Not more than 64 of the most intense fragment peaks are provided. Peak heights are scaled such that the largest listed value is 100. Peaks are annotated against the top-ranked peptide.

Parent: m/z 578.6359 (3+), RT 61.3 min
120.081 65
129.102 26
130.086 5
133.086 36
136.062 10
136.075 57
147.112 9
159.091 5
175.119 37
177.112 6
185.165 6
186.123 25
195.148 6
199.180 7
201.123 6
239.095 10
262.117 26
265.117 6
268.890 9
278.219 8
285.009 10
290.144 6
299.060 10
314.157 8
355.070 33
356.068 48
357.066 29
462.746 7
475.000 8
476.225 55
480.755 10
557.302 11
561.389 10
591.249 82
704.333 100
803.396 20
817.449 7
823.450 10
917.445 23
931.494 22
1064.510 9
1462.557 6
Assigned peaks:
- y(1), 175.12
- y(2), 290.14
- y(3), 476.23
- y(4), 591.25
- y(5), 704.33
- y(6), 803.40
- y(7), 917.45
- y(8), 1064.51
- b(5), 557.30
- b(7), 817.45
- b(8), 931.49
- int(FN), 262.12
- F immonium, 120.08
- W immonium, 159.09
Candidate sequences:
1. SKNQVIFNVLDWDR: 99%
Elemental formula: C78H120N22O23 | Mass error: -2.2 ppm | Share of listed intensity explained: 53% | From protein: Tricalbin-3 (TCB3, Q03640) | Species: Saccharomyces cerevisiae | Residues whose order the peaks leave open: S1-V5

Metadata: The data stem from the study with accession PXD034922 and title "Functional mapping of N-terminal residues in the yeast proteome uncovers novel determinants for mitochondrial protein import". organism=Saccharomyces cerevisiae. IgG affinity purification of protein A-tagged NAT subunits with ribosomes; overnight trypsin digestion; nanoLC C18 50 cm column, 98 min gradient; Q Exactive Plus, positive mode, Top20 data-dependent HCD. Sample conditions: strain: BY4741; material: cells; genotype: ARD1-protein A tagged; treatment: bait Ard1p (NatA); extract: IgG affinity purification of translating ribosomes (sel-TRAP). Proteolytic enzyme: trypsin. Precursors were fragmented using HCD.